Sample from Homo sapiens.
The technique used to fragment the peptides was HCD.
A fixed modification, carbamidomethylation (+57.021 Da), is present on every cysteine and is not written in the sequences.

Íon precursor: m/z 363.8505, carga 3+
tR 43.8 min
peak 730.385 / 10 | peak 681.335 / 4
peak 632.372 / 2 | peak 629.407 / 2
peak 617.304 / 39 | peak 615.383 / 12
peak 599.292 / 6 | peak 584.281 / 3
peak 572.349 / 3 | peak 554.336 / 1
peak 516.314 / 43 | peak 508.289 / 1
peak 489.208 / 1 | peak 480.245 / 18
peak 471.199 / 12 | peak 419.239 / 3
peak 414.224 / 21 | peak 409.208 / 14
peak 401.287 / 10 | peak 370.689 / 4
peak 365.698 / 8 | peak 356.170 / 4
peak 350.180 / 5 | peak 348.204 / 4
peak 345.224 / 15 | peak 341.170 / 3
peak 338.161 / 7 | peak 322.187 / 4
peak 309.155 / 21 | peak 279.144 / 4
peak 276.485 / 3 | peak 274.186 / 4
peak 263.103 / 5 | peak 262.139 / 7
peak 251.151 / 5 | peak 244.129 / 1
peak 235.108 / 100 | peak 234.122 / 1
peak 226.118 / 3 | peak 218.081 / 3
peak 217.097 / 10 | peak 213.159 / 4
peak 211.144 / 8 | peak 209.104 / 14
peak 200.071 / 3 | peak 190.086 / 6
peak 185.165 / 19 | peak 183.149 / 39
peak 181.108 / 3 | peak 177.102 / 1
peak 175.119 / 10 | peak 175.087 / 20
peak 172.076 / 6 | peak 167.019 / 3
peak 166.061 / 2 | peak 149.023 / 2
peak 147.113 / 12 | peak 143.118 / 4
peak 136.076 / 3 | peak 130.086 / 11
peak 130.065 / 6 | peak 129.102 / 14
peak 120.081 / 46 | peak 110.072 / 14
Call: N[Deamidated]FPIHAFDK
Estimated probability: 0.99
Modified residues: deamidation on N1
Elemental formula: C52H72N12O14
Matched intensity: 67%
Protein match: Protein MAK16 homolog (MAK16, Q9BXY0)
Residues whose order the peaks leave open: N1-F2
Ion assignments: 110.072 immonium H, 120.081 immonium F, 129.102 y1-H2O, 130.086 y1-NH3, 147.113 y1, 181.108 int(HA-CO), 183.149 int(PI-CO), 209.104 int(HA), 211.144 int(PI), 235.108 a2, 244.129 y2-H2O, 251.151 int(IH), 262.139 y2, 263.103 b2, 276.485 y7+++, 309.155 y5++, 322.187 int(IHA), 341.170 b6++, 348.204 int(PIH), 356.170 int(HAF), 365.698 y6++, 409.208 y3, 414.224 y7++, 419.239 int(PIHA), 471.199 int(HAFD), 480.245 y4, 599.292 y5-H2O, 617.304 y5, 681.335 b6, 730.385 y6